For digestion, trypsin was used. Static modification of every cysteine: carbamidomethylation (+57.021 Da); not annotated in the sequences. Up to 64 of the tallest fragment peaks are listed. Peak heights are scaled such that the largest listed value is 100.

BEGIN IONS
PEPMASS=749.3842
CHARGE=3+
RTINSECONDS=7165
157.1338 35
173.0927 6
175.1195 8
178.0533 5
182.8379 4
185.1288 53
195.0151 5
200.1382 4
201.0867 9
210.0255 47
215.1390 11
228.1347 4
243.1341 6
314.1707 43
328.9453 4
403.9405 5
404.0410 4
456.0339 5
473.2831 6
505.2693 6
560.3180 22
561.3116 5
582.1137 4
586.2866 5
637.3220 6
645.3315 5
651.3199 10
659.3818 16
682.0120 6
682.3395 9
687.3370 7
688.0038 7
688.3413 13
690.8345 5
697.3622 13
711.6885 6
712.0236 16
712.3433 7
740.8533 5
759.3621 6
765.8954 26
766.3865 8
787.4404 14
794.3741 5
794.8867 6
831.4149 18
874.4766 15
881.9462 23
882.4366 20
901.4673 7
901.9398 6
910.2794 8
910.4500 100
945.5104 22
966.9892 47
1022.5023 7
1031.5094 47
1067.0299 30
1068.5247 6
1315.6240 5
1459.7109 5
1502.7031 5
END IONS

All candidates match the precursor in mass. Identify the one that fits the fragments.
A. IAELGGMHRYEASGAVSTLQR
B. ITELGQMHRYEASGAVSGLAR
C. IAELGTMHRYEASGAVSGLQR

Choice C, IAELGTMHRYEASGAVSGLQR. Totals of matched b and y ions: 8 for A, 4 for B and 21 for C.

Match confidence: 99%
What each peak is:
910.4500  y17²⁺
185.1288  b2
1031.5094  y19²⁺
966.9892  y18²⁺
314.1707  b3
157.1338  a2
1067.0299  y20²⁺
765.8954  y14²⁺
881.9462  y16²⁺
560.3180  y5
945.5104  y10
831.4149  y15²⁺
712.0236  y20³⁺ isotope
659.3818  y6
874.4766  y9
787.4404  y8
697.3622  y13²⁺
215.1390  internal-EL-CO
651.3199  b11²⁺
201.0867  internal-AE
175.1195  y1
1022.5023  y19-H2O²⁺
901.9398  y17-NH3²⁺
711.6885  y20³⁺
505.2693  b9²⁺
473.2831  y4
173.0927  internal-AE-CO
243.1341  internal-EL
794.3741  b15²⁺
1459.7109  b13
228.1347  internal-GAV